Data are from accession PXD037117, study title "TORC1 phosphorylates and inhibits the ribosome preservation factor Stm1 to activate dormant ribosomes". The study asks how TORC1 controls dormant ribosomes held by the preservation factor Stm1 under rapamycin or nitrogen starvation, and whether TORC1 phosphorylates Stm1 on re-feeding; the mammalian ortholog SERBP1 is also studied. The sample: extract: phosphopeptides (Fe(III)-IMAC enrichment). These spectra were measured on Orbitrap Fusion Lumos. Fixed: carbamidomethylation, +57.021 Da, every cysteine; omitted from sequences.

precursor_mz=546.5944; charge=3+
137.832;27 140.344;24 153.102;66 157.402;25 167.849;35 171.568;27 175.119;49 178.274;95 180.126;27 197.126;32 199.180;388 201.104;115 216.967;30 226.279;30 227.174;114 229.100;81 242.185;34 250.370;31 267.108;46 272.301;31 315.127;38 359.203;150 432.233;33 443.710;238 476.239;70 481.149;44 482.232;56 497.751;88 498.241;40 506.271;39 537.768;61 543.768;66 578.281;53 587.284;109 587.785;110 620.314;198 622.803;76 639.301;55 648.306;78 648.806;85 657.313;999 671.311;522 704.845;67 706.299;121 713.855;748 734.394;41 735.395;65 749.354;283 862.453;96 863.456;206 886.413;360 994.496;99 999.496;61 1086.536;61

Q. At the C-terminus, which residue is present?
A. Arginine, i.e. R.

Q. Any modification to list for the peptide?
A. Yes, phosphorylation on S3.

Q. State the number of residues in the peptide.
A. The peptide has 14 residues.

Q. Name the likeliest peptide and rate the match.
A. ILS[+79.9663]ASSIHENFPSR
Chance of being right: 0.95

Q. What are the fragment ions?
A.
  657.313 y12-H3PO4++
  713.855 y13-H3PO4++
  199.180 a2
  886.413 y7
  749.354 y6
  443.710 y7++
  620.314 y5
  359.203 y3
  706.299 y12++
  227.174 b2
  587.785 y10++ isotope
  587.284 y10++
  622.803 y11++
  543.768 y9++
  999.496 y8
  1086.536 y9
  578.281 y10-H2O++
  175.119 y1
  267.108 internal HE
  506.271 y4

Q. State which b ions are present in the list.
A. b2.

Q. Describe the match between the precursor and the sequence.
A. Calculation gives m/z 546.5943, hence an error of +0.2 ppm.

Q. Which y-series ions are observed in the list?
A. y1, y3, y4, y5, y6, y7, y8, y9, y10, y11 and y12.